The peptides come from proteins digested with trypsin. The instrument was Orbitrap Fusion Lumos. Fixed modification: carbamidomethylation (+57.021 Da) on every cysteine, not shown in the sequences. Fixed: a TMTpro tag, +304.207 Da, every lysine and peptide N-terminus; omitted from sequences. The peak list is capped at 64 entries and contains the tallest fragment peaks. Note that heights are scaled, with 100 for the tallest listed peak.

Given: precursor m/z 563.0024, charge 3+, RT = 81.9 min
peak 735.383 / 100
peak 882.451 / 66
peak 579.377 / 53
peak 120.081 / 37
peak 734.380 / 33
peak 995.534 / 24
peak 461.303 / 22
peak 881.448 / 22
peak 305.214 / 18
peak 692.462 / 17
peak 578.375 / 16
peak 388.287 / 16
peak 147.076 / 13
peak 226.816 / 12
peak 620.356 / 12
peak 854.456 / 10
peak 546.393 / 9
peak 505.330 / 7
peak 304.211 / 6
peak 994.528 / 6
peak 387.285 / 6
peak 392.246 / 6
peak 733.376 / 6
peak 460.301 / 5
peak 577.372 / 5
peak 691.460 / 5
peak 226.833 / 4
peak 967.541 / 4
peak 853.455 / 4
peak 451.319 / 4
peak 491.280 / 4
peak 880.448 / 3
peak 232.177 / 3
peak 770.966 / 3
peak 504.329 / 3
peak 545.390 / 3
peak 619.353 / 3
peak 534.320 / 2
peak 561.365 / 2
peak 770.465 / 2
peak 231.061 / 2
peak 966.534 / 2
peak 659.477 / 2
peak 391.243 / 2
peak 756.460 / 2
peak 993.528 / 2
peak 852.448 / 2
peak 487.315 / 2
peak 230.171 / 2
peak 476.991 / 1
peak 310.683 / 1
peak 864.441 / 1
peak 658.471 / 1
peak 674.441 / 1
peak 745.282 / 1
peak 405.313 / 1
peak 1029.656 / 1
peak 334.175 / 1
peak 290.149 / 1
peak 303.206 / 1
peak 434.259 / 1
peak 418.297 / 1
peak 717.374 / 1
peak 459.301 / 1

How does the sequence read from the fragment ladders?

The precursor ion (m/z 563.0024, charge 3+) has a neutral mass of 1685.985 Da.

y ions, from the C-terminus, starting at water plus a proton (19.018):
y1 147.076: +128.058 = Q
y2 579.377: +432.301 = K(+304.21)
y3 692.462: +113.085 = L/I
From: last y ion; to: whole peptide (MH+); difference: 994.53 = unidentified residues

Reading from the N-terminal end, the b series starts at a proton (1.007):
b1 392.246: +391.239 = S with the terminal +304.21
b2 505.330: +113.084 = L/I
b3 620.356: +115.026 = D
b4 735.383: +115.027 = D
b5 882.451: +147.068 = F
b6 995.534: +113.083 = L/I
From the end of the b ladder to the whole peptide (MH+, less water): 673.45 = unidentified residues

SLDDFLIKQ, calculated mass 1685.985 Da, is the peptide that was matched. The masses do not tell L from I, so that choice is not read from the ladders.

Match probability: 0.99
Marked peaks: F immonium (120.081), y_1 (147.076), internal-DD (231.061), intact tag (305.214), b_1 (392.246), b_2-H2O (487.315), b_2 (505.330), y_6^2 (534.320), internal-IK (546.393), y_2-H2O (561.365), y_2 (579.377), b_3 (620.356), internal-LIK (659.477), y_3 (692.462), b_4-H2O (717.374), b_4 (735.383), b_8^2 (770.966), a_5 (854.456), b_5-H2O (864.441), b_5 (882.451), a_6 (967.541), b_6 (995.534)